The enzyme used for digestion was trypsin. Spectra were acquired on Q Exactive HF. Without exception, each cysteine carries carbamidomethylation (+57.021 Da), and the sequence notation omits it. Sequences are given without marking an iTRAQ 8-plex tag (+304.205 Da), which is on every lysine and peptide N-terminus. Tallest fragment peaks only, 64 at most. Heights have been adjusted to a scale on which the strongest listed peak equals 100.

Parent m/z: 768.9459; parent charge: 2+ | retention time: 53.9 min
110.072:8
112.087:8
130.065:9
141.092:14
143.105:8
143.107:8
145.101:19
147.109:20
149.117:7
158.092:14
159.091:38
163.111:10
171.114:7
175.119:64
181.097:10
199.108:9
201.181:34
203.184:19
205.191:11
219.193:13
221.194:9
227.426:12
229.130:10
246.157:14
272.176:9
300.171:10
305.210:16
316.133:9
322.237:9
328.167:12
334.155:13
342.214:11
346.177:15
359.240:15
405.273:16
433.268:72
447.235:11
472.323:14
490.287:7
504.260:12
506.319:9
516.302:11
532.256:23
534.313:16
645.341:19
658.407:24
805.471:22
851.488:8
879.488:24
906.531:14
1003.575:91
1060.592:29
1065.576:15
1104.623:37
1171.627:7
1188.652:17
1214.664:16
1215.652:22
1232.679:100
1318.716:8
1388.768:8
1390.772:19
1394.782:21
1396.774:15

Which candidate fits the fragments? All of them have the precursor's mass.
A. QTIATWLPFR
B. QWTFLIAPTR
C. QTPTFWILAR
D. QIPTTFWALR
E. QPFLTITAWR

Select C (QTPTFWILAR).

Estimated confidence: 99%
Fragment assignments: 112.087 (imm R-NH3) | 158.092 (y1-NH3) | 159.091 (imm W) | 171.114 (int(TP-CO)) | 175.119 (y1) | 181.097 (int(TP-H2O)) | 199.108 (int(TP)) | 229.130 (y2-NH3) | 246.157 (y2) | 272.176 (int(WI-CO)) | 300.171 (int(WI)) | 328.167 (int(PTF-H2O)) | 334.155 (int(FW)) | 342.214 (y3-NH3) | 346.177 (int(PTF)) | 359.240 (y3) | 405.273 (a1) | 433.268 (b1) | 472.323 (y4) | 506.319 (a2) | 516.302 (b2-H2O) | 532.256 (int(PTFW)) | 534.313 (b2) | 645.341 (int(PTFWI)) | 658.407 (y5) | 805.471 (y6) | 851.488 (a5) | 879.488 (b5) | 906.531 (y7) | 1003.575 (y8) | 1065.576 (b6) | 1104.623 (y9)